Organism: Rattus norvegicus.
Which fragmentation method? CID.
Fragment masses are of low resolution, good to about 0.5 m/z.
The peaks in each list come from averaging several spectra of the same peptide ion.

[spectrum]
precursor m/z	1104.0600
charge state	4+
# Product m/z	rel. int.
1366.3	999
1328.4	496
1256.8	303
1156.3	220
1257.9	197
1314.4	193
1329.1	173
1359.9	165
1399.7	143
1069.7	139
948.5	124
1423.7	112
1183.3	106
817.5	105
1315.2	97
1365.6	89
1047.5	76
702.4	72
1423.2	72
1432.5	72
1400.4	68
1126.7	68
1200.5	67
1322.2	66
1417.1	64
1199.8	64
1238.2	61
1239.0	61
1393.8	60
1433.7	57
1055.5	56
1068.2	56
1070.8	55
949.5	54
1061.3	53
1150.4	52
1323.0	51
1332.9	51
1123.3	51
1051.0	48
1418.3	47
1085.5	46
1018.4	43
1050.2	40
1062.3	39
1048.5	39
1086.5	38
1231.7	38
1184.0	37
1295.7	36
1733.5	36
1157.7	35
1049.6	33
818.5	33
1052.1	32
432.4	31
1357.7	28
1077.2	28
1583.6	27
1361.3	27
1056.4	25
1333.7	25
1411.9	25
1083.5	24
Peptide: LVTFYEGHSNNAVPSHQASVLLFDPSNGSLLAVMDGNVITAK
Confidence: 0.90
Chemical formula: C196H306N52O62S | Theoretical neutral mass: 4412.2111 Da | Explained intensity: 38% | Protein: Ketimine reductase mu-crystallin (Crym, Q9QYU4) | Residues: 76-117 | Species: Rattus norvegicus | Order taken from the database: L1-L21, P25-L30, L31-A32, G36-V38, T40-K42
Peaks accounted for:
432.4  y4
702.4  y7
817.5  y8
948.5  y9
1047.5  y10
1231.7  y12
1126.7  b21 2+
1183.3  b22 2+
1256.8  b23 2+
1314.4  b24 2+
1733.5  b33 2+
1328.4  b38 3+
1365.6  b39 3+
1156.3  y34 3+ or b33 3+
1399.7  y27 2+ or b40 3+
818.5  y8 M+1
949.5  y9 M+1
1048.5  y10 M+1